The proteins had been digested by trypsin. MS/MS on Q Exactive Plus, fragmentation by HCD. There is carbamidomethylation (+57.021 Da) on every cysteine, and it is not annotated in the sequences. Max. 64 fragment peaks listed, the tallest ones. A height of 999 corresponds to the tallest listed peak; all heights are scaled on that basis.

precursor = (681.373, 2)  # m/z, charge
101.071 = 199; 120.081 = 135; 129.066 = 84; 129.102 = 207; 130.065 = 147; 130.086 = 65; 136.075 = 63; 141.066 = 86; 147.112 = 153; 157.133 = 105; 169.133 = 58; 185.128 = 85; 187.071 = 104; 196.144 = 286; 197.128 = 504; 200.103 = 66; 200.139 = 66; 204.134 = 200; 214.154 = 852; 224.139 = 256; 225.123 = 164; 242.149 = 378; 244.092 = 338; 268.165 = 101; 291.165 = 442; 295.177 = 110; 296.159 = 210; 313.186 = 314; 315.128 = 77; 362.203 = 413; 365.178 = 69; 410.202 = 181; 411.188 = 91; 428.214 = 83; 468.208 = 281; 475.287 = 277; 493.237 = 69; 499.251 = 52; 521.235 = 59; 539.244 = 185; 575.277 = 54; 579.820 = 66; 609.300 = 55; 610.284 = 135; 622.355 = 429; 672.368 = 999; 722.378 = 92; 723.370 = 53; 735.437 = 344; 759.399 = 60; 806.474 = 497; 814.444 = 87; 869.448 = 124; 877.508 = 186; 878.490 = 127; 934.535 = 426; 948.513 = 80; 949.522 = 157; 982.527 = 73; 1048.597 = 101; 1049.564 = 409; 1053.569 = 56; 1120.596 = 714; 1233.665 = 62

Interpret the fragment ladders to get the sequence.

The 2+ precursor at m/z 681.373 corresponds to a neutral mass of 1360.731 Da.

From a start of water plus a proton (19.018), the y ions read from the C-terminal end:
y1 147.112: +128.094 = K
y2 204.134: +57.022 = G
y3 291.165: +87.031 = S
y4 362.203: +71.038 = A
y5 475.287: +113.084 = L/I
y6 622.355: +147.068 = F
y7 735.437: +113.082 = L/I
y8 806.474: +71.037 = A
y9 877.508: +71.034 = A
y10 934.535: +57.027 = G
y11 1049.564: +115.029 = D
y12 1120.596: +71.032 = A
Last y ion to whole peptide (MH+): 241.14 = possibly L/I + Q (order not shown)

b-ion ladder, read starting at the N-terminus, from a single proton (1.007):
b2 242.149: +241.142 = possibly L/I + Q (order not shown)
b3 313.186: +71.037 = A
b4 428.214: +115.028 = D

Combined: <241.142>ADGAALFLASGK. These steps give only the mass of each gap. L = Leu or Ile.

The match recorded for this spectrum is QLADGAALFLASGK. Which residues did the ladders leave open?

The gap of 241.142 is QL, calculated 241.143.
Calculated mass 1360.735 Da; observed 1360.731 Da.

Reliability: very high
Annotated peaks: 101.071: a1+ | 120.081: imm F | 129.066: internal GA | 129.102: y1-H2O+ | 130.086: y1-NH3+ | 147.112: y1+ | 157.133: internal LA-CO | 185.128: internal LA | 187.071: internal AD | 200.103: internal GAA | 204.134: y2+ | 214.154: a2+ | 224.139: b2-H2O+ | 225.123: b2-NH3+ | 242.149: b2+ | 244.092: internal ADG | 291.165: y3+ | 295.177: b3-H2O+ | 296.159: b3-NH3+ | 313.186: b3+ | 315.128: internal ADGA | 362.203: y4+ | 410.202: b4-H2O+ | 411.188: b4-NH3+ | 428.214: b4+ | 468.208: b5-NH3+ | 475.287: y5+ | 539.244: b6-NH3+ | 609.300: b7-H2O+ | 610.284: b7-NH3+ | 622.355: y6+ | 672.368: precursor-H2O++ | 722.378: b8-H2O+ | 723.370: b8-NH3+ | 735.437: y7+ | 806.474: y8+ | 869.448: b9-H2O+ | 877.508: y9+ | 934.535: y10+ | 982.527: b10-H2O+ | 1049.564: y11+ | 1053.569: b11-H2O+ | 1120.596: y12+